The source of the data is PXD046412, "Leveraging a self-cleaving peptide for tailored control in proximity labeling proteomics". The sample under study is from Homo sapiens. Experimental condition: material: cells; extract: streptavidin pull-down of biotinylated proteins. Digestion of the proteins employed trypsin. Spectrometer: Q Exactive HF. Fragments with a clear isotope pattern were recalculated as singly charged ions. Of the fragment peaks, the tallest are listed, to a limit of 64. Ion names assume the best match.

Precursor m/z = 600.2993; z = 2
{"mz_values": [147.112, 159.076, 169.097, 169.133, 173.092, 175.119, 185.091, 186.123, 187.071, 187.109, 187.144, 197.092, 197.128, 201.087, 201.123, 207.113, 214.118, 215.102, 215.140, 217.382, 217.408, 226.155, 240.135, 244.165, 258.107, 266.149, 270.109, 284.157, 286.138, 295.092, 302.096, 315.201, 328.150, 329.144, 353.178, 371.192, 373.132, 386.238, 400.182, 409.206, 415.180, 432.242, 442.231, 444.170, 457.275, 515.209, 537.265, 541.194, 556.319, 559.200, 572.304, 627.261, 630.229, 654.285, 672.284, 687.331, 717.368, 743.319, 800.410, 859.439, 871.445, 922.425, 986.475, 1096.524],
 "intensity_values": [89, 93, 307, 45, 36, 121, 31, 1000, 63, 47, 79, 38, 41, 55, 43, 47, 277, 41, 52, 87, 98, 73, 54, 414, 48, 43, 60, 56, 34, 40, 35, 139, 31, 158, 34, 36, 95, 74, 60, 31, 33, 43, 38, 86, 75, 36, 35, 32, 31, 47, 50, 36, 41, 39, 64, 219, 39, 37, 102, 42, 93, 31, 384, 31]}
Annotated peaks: 147.112: y1 +K | 244.165: y2 +P | 315.201: y3 +A | 386.238: y4 +A | 457.275: y5 +A | 572.304: y6 +D | 687.331: y7 +D | 800.410: y8 +I | 871.445: y9 +A | 986.475: y10 +D | 214.118: b2 +NV | 329.144: b3 +D | 400.182: b4 +A | 743.319: b7 +IDD | 226.155: y2-H2O | 197.092: b2-NH3 | 186.123: a2 | 159.076: internal DA-CO | 169.097: internal AP | 187.071: internal DA | 187.109: internal VD-CO | 215.102: internal VD | 240.135: internal AAP | 258.107: internal DAA | 286.138: internal VDA | 302.096: internal DDA | 373.132: internal DDAA | 415.180: internal DAID
Top hit: NVDAIDDAAAPK
Chance of being right: 99%
Mods: none; Formula: C50H82N14O20; Theoretical neutral mass: 1198.5830 Da; Mass error: +0.9 ppm; Bonds covered: 10 of 11; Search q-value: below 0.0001